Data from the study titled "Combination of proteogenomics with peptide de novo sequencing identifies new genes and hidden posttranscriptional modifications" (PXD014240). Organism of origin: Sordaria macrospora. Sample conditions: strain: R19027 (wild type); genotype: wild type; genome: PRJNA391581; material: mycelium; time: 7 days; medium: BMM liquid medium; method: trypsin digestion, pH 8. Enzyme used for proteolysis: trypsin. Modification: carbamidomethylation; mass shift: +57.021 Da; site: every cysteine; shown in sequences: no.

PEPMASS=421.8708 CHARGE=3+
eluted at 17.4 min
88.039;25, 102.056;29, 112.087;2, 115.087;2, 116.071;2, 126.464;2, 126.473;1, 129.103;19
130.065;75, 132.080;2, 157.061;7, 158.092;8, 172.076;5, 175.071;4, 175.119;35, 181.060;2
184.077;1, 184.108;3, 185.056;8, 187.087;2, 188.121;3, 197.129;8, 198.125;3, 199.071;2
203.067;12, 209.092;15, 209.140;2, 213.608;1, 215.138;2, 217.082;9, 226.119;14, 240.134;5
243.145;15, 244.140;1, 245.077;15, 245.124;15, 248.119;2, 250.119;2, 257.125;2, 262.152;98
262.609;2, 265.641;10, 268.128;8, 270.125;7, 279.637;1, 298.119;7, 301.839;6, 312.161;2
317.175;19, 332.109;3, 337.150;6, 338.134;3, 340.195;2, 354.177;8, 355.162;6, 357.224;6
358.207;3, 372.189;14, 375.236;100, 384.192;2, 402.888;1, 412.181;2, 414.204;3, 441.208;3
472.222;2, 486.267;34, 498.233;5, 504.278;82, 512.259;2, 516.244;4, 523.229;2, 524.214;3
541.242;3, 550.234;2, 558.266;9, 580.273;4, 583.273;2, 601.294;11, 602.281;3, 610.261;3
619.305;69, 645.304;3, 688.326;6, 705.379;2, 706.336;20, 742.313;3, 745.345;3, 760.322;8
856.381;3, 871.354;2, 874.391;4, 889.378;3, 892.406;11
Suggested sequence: NKEWSDELSR
Conf.: secure, 99%
Modified residues: none
Elemental formula: C53H82N16O20
Calculated monoisotopic mass: 1262.5891 Da
Precursor error: +1.1 ppm
Intensity explained: 71%
Bonds covered: 8 of 9
Organism: Sordaria macrospora
Neutral mass: 1262.591 Da
Explained peaks: 88.039 (immonium D), 102.056 (immonium E), 112.087 (immonium R-17), 158.092 (y1-17), 175.071 (int SD-28), 175.119 (y1), 185.056 (int SD-18), 188.121 (y3^2), 203.067 (int SD), 217.082 (int DE-28), 226.119 (b2-17), 243.145 (b2), 244.140 (y2-18), 245.077 (int DE), 245.124 (y2-17), 262.152 (y2), 279.637 (b4^2), 332.109 (int SDE), 354.177 (b3-18), 355.162 (b3-17), 357.224 (y3-18), 358.207 (y3-17), 372.189 (b3), 375.236 (y3), 486.267 (y4-18), 504.278 (y4), 541.242 (b4-17), 558.266 (b4), 601.294 (y5-18), 602.281 (y5-17), 619.305 (y5), 645.304 (b5), 688.326 (y6-18), 706.336 (y6), 742.313 (b6-18), 760.322 (b6), 871.354 (b7-18), 889.378 (b7), 892.406 (y7)